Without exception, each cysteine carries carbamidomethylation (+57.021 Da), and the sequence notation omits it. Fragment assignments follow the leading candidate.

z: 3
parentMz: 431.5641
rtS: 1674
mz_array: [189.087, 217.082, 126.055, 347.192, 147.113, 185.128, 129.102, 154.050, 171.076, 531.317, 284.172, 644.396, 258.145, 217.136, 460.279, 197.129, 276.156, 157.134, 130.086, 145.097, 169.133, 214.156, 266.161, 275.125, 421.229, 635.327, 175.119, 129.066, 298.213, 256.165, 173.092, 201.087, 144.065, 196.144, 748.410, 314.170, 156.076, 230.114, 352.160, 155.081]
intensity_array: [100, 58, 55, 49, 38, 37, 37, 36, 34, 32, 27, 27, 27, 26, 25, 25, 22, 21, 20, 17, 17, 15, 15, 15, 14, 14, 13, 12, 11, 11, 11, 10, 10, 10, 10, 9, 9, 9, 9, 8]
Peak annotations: 147.11 y1, 284.17 y2, 421.23 y3, 635.33 y5, 748.41 y6, 173.09 b2, 129.10 y1-H2O, 130.09 y1-NH3, 266.16 y2-H2O, 155.08 b2-H2O, 145.10 a2
Putative IDs: {"ATQIMLDVHHK": "confident"}
Modified residues: none | Theoretical neutral mass: 1291.6707 Da | Intensity explained: 22% | Bond coverage: 6 of 10 | Source protein: ATP-dependent Clp protease adapter protein ClpS (clpS, B4EV82) | Protein positions: 56-66

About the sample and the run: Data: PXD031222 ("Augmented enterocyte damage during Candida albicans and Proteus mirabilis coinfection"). The study's record names Candida albicans and Proteus mirabilis HI4320. Sample details: strain: HI4320; medium: KBM cell culture medium; treatment: none (unconditioned medium); time: 5 h. Proteins were subjected to digestion with trypsin. Data acquired on Q Exactive HF.